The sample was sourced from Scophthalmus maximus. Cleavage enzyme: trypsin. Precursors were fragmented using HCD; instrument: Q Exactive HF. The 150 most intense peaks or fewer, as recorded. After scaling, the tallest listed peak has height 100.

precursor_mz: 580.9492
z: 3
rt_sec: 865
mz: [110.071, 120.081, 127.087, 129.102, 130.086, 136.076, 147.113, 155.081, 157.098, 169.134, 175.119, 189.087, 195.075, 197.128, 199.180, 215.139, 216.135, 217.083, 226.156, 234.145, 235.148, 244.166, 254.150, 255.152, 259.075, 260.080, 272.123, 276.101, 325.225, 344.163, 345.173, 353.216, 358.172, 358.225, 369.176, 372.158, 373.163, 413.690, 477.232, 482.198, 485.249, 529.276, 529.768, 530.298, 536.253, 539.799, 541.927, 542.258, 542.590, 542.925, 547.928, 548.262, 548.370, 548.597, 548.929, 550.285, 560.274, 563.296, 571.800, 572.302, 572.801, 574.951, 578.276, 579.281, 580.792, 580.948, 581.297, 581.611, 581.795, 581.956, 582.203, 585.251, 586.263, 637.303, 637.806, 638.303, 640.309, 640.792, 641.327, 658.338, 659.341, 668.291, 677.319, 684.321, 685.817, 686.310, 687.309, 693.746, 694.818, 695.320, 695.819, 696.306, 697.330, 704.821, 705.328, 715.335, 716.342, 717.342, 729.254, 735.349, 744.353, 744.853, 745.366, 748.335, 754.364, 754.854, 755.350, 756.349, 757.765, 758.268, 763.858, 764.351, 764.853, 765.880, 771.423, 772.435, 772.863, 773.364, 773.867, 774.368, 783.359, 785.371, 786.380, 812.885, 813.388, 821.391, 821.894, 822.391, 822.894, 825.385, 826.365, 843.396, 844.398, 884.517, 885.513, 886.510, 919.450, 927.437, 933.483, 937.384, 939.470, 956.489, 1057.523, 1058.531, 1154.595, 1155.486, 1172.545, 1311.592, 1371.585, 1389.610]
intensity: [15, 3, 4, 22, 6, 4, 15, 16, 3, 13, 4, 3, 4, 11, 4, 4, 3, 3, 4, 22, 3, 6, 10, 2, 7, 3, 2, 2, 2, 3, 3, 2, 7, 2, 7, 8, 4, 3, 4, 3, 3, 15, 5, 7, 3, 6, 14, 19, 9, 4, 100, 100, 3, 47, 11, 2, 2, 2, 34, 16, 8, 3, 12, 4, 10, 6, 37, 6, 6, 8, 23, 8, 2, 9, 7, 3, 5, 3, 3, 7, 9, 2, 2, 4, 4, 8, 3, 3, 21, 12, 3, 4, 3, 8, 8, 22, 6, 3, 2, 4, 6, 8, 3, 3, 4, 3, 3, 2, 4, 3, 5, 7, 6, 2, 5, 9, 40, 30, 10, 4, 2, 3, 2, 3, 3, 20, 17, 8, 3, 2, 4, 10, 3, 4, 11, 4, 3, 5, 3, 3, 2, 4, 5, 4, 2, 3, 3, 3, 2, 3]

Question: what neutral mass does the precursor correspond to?
Applying (m/z − 1.00728) × 3 yields 1739.826 Da.

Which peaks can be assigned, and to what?
y1 +K (147.113), y2 +S (234.145), y4 +NE (477.232), y5 +T (578.276), y6 +H (715.335), y6²⁺ (358.172), y7 +Q (843.396), y8 +L (956.489), y9 +T (1057.523), y10 +D (1172.545), y11²⁺ +T (637.303), y12²⁺ +D (694.818), y13²⁺ +V (744.353), y14²⁺ +G (772.863), y15²⁺ +P (821.391), y15³⁺ (547.928), b2 +VP (197.128), b3 +G (254.150), b4 +V (353.216), b7 +DTD (684.321), b8 +T (785.371), b14²⁺ (754.364), y1-H2O (129.102), y1-NH3 (130.086), y2-H2O (216.135), y3-H2O (345.173), y5-H2O (560.274), y6-H2O (697.330), y7-H2O (825.385), y7-NH3 (826.365), y7-NH3²⁺ (413.690), y12-H2O²⁺ (685.817), y12-NH3²⁺ (686.310), y13-H2O²⁺ (735.349), y14-H2O²⁺ (763.858), y14-NH3²⁺ (764.351), y15-NH3²⁺ (812.885), a2 (169.134), a3 (226.156), a4 (325.225), p-H2O³⁺ (574.951), p³⁺ (580.948), internal-PG-CO (127.087), internal-PG (155.081), internal-GV (157.098), internal-DT-CO (189.087), internal-TL (215.139), internal-DT (217.083), internal-GVD (272.123), internal-PGVD (369.176), internal-HTNE (482.198), internal-PGVDTD (585.251), immonium H (110.071), y2 isotope (235.148), b3 isotope (255.152), y15³⁺ isotope (548.262), y15³⁺ 2nd isotope (548.597), y15³⁺ 3rd isotope (548.929), y5 isotope (579.281), y11²⁺ isotope (637.806), y11²⁺ 2nd isotope (638.303), y12²⁺ isotope (695.320), y12²⁺ 2nd isotope (695.819), y6 isotope (716.342), y6 2nd isotope (717.342), y13²⁺ isotope (744.853), y14-NH3²⁺ isotope (764.853), y14²⁺ isotope (773.364), y14²⁺ 2nd isotope (773.867), y14²⁺ 3rd isotope (774.368), b8 isotope (786.380), y15-NH3²⁺ isotope (813.388), y15²⁺ isotope (821.894), y15²⁺ 2nd isotope (822.391), y15²⁺ 3rd isotope (822.894), y7 isotope (844.398), y9 isotope (1058.531)

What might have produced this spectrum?
VPGVDTDTLQHTNESK
Probability: 99%